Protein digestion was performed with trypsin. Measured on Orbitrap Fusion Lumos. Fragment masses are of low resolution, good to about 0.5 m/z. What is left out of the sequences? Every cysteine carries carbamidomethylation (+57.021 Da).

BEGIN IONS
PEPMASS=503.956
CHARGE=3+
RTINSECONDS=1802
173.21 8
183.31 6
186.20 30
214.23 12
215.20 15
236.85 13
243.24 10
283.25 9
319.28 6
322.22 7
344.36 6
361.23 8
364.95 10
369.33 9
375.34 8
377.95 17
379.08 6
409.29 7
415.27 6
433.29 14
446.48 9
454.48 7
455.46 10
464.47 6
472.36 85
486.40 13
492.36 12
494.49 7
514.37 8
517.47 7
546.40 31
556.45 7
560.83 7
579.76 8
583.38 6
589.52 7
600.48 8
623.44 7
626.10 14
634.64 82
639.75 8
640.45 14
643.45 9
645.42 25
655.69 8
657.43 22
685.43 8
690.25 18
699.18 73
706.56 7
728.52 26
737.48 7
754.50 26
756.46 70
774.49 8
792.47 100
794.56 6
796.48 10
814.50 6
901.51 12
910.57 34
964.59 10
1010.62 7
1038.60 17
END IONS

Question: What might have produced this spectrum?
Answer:
1. IEFRPIPGQPTVR (near certain, 99%)

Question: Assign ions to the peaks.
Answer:
m/z 375.34: y3
m/z 472.36: y4
m/z 236.85: y4^2
m/z 600.48: y5
m/z 657.43: y6
m/z 754.50: y7
m/z 377.95: y7^2
m/z 964.59: y9
m/z 560.83: y10^2
m/z 634.64: y11^2
m/z 699.18: y12^2
m/z 243.24: b2
m/z 546.40: b4
m/z 643.45: b5
m/z 322.22: b5^2
m/z 756.46: b6
m/z 910.57: b8
m/z 1038.60: b9
m/z 583.38: y5-17
m/z 737.48: y7-17
m/z 215.20: a2

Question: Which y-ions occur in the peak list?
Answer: y3, y4, y5, y6, y7, y9, y10, y11 and y12.

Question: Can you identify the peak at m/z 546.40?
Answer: The ion observed at m/z 546.40 is b4. It represents the first 4 residues (IEFR), charge 1+.